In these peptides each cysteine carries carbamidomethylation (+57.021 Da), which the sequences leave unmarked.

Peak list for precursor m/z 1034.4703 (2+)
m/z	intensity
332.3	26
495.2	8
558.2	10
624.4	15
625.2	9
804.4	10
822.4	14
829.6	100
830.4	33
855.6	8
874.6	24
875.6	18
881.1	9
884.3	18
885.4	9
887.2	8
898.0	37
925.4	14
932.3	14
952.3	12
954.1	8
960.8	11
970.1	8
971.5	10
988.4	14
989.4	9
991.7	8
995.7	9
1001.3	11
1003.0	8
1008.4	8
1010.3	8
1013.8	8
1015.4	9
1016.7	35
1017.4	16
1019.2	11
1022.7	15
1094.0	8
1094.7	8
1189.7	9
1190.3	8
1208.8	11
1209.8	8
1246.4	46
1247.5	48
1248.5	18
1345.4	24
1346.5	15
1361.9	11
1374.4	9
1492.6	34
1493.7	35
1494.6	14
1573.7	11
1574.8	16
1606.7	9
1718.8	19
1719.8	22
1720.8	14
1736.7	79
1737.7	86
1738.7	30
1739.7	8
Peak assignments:
y4 495.2
b5-H2O 558.2
b7-H2O 804.4
b7 822.4
y18²⁺ 970.1
y9 988.4
y9+i 989.4
y12 1246.4
y13 1345.4
y13+i 1346.5
y14 1492.6
y14+i 1493.7
b15 1573.7
y16 1718.8
b16 1736.7
b16+i 1737.7
Top candidate: EYGLIFVGSNGHSPDYPSE
Chance of being right: 0.99
Modified residues: none; Molecular formula: C93H130N22O32; Calculated monoisotopic mass: 2066.9222 Da; Explained intensity: 35%; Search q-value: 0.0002; Protein match: Cupin type-2 domain-containing protein (KP509_07G073300, A0A8T2UB66); Residues: 163-181; Organism: Ceratopteris richardii

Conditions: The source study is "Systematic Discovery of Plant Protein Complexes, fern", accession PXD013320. Derived from Ceratopteris richardii. Experimental condition: run type: fraction series; material: frond extract; extract: native extract, size exclusion chromatography. The enzyme used for digestion was trypsin. MS instrument: Orbitrap Fusion. Expect fragment mass errors of up to 0.5 m/z.